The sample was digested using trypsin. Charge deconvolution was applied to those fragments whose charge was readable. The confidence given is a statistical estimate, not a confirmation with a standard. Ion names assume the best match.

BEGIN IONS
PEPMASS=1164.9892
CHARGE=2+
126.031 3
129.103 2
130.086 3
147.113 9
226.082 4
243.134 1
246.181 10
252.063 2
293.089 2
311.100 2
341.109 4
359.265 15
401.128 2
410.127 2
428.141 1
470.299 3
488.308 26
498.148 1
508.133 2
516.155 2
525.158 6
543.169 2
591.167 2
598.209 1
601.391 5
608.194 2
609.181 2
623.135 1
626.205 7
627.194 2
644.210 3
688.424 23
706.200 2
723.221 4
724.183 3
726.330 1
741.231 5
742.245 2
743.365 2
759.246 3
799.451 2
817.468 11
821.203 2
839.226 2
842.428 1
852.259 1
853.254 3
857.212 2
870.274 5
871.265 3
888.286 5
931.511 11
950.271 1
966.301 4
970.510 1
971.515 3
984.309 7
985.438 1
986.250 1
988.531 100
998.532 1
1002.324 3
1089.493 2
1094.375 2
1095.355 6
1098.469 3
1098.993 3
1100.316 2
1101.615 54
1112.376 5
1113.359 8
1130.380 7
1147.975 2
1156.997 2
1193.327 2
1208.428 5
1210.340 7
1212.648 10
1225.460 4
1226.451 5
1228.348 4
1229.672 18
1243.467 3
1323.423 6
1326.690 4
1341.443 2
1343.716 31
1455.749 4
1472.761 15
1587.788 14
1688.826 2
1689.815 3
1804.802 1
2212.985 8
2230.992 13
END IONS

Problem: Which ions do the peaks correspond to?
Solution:
147.113 y1+ +K
246.181 y2+ +V
359.265 y3+ +L
488.308 y4+ +E
601.391 y5+ +I
688.424 y6+ +S
817.468 y7+ +E
931.511 y8+ +N
988.531 y9+ +G
1101.615 y10+ +L
1229.672 y11+ +Q
1343.716 y12+ +N
1472.761 y13+ +E
1587.788 y14+ +D
1688.826 y15+ +T
857.212 b7+
1341.443 b11+
129.103 y1-H2O+
130.086 y1-NH3+
470.299 y4-H2O+
799.451 y7-H2O+
1212.648 y11-NH3+
1326.690 y12-NH3+
226.082 b2-H2O+
341.109 b3-H2O+
428.141 b4-H3PO4+
543.169 b5-H3PO4+
623.135 b5-H2O+
644.210 b6-H3PO4+
724.183 b6-H2O+
759.246 b7-H3PO4+
888.286 b8-H3PO4+
1002.324 b9-H3PO4+
1130.380 b10-H3PO4+
1243.467 b11-H3PO4+
243.134 int(IE)
1689.815 y15+ 13C

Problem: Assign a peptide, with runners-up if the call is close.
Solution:
* ENDS(+79.97)DTDENQLGNESIELVK, 0.99

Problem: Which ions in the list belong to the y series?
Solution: y1, y2, y3, y4, y5, y6, y7, y8, y9, y10, y11, y12, y13, y14 and y15.

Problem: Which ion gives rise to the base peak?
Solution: The peak at m/z 988.531 is assigned to y9+, which represents the last 9 residues (GNESIELVK), charge 1+.